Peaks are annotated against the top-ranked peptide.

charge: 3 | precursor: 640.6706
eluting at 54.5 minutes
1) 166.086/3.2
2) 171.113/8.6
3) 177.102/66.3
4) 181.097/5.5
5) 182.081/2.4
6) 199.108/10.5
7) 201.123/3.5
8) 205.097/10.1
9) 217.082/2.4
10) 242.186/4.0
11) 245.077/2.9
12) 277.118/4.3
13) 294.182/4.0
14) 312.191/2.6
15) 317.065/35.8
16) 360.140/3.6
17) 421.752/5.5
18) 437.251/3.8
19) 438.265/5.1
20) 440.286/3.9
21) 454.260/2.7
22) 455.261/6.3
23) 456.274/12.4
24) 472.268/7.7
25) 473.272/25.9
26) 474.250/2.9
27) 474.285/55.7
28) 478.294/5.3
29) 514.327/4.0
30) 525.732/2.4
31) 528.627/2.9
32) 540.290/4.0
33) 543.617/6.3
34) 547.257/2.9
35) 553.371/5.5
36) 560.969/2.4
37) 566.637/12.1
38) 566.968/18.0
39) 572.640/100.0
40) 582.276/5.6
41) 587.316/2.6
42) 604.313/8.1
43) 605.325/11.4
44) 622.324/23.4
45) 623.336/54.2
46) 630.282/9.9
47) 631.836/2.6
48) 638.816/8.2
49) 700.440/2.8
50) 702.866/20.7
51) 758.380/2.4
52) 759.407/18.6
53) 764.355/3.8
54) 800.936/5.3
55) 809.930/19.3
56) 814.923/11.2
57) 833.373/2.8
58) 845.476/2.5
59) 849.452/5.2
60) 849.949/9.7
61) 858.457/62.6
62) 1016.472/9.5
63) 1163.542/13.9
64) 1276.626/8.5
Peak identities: 360.140 -> y(3), 630.282 -> y(5), 758.380 -> y(6), 1016.472 -> y(9), 1163.542 -> y(10), 582.276 -> y(10) 2+, 1276.626 -> y(11), 638.816 -> y(11) 2+, 702.866 -> y(12) 2+, 759.407 -> y(13) 2+, 809.930 -> y(14) 2+, 540.290 -> y(14) 3+, 858.457 -> y(15) 2+, 572.640 -> y(15) 3+, 205.097 -> b(2), 245.077 -> y(2)-H2O, 849.452 -> y(15)-H2O 2+, 849.949 -> y(15)-NH3 2+, 472.268 -> b(9)-H2O 2+, 177.102 -> a(2), 294.182 -> int(PTI-H2O), 312.191 -> int(PTI), 440.286 -> int(PTIK), 553.371 -> int(PTIKI), 700.440 -> int(PTIKIF)
Match: GFPTIKIFGSNKNRPED
Confidence: high, 99%
Formula: C86H134N24O26
Matched intensity: 51%
Bond coverage: 10 of 16
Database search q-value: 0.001

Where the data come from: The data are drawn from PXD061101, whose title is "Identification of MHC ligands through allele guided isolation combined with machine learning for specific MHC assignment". This sample is of Homo sapiens origin. Sample details: strain: LP-1; material: cell line MHC class I immunopeptides; extract: 35% acetonitrile C18 elution. Data were acquired on peptides that had not been treated with a protease. Data were collected with HCD fragmentation on Q Exactive.